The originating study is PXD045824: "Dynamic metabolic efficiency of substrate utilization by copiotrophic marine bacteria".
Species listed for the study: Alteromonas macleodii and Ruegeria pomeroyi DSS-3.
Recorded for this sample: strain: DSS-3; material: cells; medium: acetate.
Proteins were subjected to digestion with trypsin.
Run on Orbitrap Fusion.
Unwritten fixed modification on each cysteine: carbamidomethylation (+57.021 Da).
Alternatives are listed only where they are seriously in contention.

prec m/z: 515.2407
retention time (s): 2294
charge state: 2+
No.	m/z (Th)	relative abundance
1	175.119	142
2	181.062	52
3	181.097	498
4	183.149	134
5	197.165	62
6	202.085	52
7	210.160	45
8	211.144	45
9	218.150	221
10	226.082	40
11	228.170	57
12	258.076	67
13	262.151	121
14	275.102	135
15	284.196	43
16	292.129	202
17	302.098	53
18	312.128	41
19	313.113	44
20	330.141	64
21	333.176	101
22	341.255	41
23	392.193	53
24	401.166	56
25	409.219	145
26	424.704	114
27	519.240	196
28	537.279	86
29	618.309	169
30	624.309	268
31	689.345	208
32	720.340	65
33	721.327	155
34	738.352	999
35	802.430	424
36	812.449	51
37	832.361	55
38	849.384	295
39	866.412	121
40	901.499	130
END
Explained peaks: y1 (175.12); y2 (262.15); b2-NH3 (275.10); b2 (292.13); int QNS-H2O (312.13); int QNS (330.14); y3-NH3 (392.19); y3 (409.22); y7-H2O 2+ (424.70); y4 (537.28); y5 (624.31); y6-H2O (720.34); y6-NH3 (721.33); y6 (738.35); y7-NH3 (849.38); y7 (866.41)
Call: YQNSQFSR - 99%
Calculated mass: 1028.4676 Da
Precursor error: -0.7 ppm
Intensity explained: 51%
Protein match: Dihydroxy-acid dehydratase, putative (SPO2410, Q5LQS8)
Organism: Ruegeria pomeroyi
Observed mass: 1028.467 Da
Probable second peptide in the scan: KVLAVGEDAK [z=2] - y2 (218.15); b2 (228.17); y3 (333.18); b3 (341.26); y5 (519.24); y6 (618.31); y7 (689.35); y8 (802.43); b8 (812.45); y9 (901.50)